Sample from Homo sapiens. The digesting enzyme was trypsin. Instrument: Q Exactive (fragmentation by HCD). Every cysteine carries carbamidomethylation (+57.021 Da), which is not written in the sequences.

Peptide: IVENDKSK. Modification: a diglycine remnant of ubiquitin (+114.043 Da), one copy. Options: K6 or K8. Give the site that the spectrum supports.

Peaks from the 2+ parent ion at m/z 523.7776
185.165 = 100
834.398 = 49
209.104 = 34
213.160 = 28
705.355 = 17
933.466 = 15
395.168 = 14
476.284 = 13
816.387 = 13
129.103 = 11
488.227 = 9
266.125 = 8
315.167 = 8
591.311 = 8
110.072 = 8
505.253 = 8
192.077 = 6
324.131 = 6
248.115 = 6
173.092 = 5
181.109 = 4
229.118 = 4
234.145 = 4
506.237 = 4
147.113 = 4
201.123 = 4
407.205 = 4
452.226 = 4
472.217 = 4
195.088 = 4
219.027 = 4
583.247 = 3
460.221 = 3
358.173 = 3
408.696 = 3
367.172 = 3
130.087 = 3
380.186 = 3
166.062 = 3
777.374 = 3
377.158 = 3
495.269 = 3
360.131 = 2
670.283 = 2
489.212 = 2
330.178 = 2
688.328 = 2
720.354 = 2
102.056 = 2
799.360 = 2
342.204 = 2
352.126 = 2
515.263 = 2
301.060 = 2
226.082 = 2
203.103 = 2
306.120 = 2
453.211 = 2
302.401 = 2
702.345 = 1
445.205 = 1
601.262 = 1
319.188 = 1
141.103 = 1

Fits K6, not K8: y1 at 147.113 and y2 at 234.145. The modified residue is K6: IVENDK(gg)SK.

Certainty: firm, 99%
Explained peaks:
mz,ion
147.113,y1 +K
234.145,y2 +S
476.284,y3 +K(gg)
591.311,y4 +D
705.355,y5 +N
834.398,y6 +E
933.466,y7 +V
213.160,b2 +IV
342.204,b3 +E
129.103,y1-H2O
130.087,y1-NH3
688.328,y5-NH3
816.387,y6-H2O
408.696,y6-H2O++
185.165,a2
515.263,parent-NH3++
201.123,int. VE-CO
229.118,int. VE
330.178,int. K(gg)S
358.173,int. DK(gg)
445.205,int. DK(gg)S
472.217,int. NDK(gg)
601.262,int. ENDK(gg)
102.056,imm E